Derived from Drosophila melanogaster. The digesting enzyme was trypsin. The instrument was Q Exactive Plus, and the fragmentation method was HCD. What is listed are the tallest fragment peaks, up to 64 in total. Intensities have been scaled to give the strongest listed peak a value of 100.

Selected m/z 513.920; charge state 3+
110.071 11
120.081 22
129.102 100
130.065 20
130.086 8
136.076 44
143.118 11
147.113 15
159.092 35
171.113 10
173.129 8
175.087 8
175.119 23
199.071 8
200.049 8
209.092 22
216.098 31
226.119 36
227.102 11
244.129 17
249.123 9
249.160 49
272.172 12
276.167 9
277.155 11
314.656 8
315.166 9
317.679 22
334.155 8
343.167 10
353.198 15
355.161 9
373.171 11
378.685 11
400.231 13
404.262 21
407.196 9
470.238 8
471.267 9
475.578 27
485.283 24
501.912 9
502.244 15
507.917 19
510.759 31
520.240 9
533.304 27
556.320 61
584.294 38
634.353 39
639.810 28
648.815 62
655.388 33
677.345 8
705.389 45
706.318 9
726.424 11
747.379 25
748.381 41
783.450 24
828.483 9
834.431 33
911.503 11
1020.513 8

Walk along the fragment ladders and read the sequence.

Precursor m/z 513.920 at 3+ works out to 1538.738 Da neutral mass.

The y series goes from the C-terminus, and its starting value is water plus a proton (19.018):
y1 175.119: +156.101 = R
y2 276.167: +101.048 = T
y3 404.262: +128.095 = K
y4 533.304: +129.042 = E
y5 634.353: +101.049 = T
y6 705.389: +71.036 = A
y7 834.431: +129.042 = E
y8 1020.513: +186.082 = W
Subtract the last y ion from the whole peptide (MH+): 519.23 = residues left unassigned

The b ladder begins at 1.007 (a proton) and is read from the N-terminus:
b2 244.129: +243.122 = perhaps D + K, or R + S (order unknown)
b3 373.171: +129.042 = E
b4 520.240: +147.069 = F
b5 706.318: +186.078 = W

The steps fix (243.122 Da)EFWEATEKTR, where a mass stands for residues that they leave open.

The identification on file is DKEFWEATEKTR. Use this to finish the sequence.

The gap of 243.122 is DK, calculated 243.122.
Total: 1538.737 Da calculated, 1538.738 Da from the precursor.

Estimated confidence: 0.99
Fragment assignments: 120.081 imm(F), 159.092 imm(W), 175.119 y1, 226.119 b2-H2O, 227.102 b2-NH3, 244.129 b2, 276.167 y2, 317.679 y5^2+, 334.155 int(FW), 353.198 y6^2+, 355.161 b3-H2O, 373.171 b3, 404.262 y3, 475.578 y11^3+, 502.244 y8-NH3^2+, 507.917 p-H2O^3+, 510.759 y8^2+, 520.240 b4, 533.304 y4, 584.294 y9^2+, 634.353 y5, 639.810 y10-H2O^2+, 648.815 y10^2+, 705.389 y6, 706.318 b5, 834.431 y7, 1020.513 y8